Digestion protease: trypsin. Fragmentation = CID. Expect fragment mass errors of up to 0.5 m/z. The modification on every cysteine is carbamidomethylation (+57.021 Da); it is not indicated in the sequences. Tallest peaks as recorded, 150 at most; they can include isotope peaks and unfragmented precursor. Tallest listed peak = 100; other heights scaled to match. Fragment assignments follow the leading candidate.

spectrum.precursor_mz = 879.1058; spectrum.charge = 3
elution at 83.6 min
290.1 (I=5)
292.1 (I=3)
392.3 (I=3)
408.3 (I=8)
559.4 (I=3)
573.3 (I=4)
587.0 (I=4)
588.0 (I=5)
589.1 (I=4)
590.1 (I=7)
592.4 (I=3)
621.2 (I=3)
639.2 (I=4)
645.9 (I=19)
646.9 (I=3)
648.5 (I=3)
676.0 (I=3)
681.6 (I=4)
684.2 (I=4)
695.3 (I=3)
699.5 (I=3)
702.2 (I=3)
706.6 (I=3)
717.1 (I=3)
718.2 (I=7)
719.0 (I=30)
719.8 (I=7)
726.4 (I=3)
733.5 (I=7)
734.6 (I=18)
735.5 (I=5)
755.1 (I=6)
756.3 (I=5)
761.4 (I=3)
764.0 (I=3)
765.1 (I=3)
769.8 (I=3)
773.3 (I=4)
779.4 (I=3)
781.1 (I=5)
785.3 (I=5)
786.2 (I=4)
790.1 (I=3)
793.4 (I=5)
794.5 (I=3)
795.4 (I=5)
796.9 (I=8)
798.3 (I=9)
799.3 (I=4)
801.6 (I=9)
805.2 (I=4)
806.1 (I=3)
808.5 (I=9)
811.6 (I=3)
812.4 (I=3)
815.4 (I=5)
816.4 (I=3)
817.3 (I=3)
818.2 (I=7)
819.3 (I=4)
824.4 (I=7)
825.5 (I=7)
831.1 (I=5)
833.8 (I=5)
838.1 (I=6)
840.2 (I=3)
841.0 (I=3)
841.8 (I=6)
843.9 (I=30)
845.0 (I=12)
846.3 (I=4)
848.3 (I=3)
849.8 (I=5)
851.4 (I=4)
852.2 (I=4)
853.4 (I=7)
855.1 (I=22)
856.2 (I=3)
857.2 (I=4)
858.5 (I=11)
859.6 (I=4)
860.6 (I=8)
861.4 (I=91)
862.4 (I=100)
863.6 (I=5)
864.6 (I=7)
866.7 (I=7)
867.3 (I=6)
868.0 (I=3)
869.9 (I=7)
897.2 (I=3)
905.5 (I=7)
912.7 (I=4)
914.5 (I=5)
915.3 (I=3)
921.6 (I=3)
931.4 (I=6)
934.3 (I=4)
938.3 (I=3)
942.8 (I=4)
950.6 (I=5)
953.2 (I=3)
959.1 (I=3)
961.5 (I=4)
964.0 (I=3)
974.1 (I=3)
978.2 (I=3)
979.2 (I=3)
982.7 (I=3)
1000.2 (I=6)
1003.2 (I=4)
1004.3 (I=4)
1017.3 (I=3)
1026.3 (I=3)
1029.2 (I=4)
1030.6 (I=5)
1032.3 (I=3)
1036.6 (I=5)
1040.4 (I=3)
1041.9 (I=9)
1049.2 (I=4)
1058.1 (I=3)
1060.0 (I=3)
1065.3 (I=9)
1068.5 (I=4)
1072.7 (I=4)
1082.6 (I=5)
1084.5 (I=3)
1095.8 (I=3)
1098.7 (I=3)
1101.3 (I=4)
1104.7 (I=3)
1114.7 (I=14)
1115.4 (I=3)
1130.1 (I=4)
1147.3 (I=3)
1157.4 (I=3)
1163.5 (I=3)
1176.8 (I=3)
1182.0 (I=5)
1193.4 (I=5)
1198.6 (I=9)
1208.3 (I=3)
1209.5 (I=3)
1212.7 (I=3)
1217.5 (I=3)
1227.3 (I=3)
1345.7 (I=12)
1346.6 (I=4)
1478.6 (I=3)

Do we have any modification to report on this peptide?
Negative.

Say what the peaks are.
ion	m/z
y12(2+)	719.0
y11(2+)	645.9
b20(2+)	1114.7
b12	1345.7
b19(2+)	1065.3
b11	1198.6
y18(2+)	1041.9
y7	808.5
y3	408.3
b12 iso1	1346.6
y6	695.3

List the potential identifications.
  VLINLQSEDGEFPQQEIMGVFNK (secure, 99%)

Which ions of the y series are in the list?
y3, y6, y7, y11, y12 and y18.